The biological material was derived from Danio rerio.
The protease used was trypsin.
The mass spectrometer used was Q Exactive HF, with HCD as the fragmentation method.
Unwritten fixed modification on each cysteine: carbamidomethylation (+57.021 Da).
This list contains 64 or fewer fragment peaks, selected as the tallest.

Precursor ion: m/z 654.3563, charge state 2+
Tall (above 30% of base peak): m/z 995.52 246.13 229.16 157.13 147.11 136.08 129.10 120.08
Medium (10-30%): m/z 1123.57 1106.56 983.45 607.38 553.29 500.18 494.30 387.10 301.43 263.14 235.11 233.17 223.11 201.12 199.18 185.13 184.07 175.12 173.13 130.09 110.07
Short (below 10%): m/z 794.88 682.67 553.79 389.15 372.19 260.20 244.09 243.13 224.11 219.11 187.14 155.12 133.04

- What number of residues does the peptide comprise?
  It has 11 residues.

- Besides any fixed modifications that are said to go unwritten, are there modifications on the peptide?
  No, nothing to report.

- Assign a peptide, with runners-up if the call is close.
  ALQDCLLSFIK
Posterior probability: 99%

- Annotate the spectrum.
  m/z 120.08: immonium F
m/z 157.13: a2
m/z 995.52: y8
m/z 129.10: y1-H2O
m/z 147.11: y1
m/z 494.30: y4
m/z 185.13: b2
m/z 201.12: internal-LS
m/z 607.38: y5
m/z 130.09: y1-NH3
m/z 1106.56: y9-NH3
m/z 553.29: y9-H2O++
m/z 173.13: internal-LS-CO
m/z 235.11: internal-SF
m/z 244.09: internal-QD
m/z 260.20: y2
m/z 389.15: internal-DCL
m/z 133.04: immonium C(cam)

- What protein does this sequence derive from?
  Integrator complex subunit 1 (ints1, A0ACD6B7E6), residues 1934 to 1944.

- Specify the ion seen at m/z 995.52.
  The ion y8 accounts for m/z 995.52: the last 8 residues (DCLLSFIK), charge 1+.

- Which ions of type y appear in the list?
  y1, y2, y4, y5 and y8.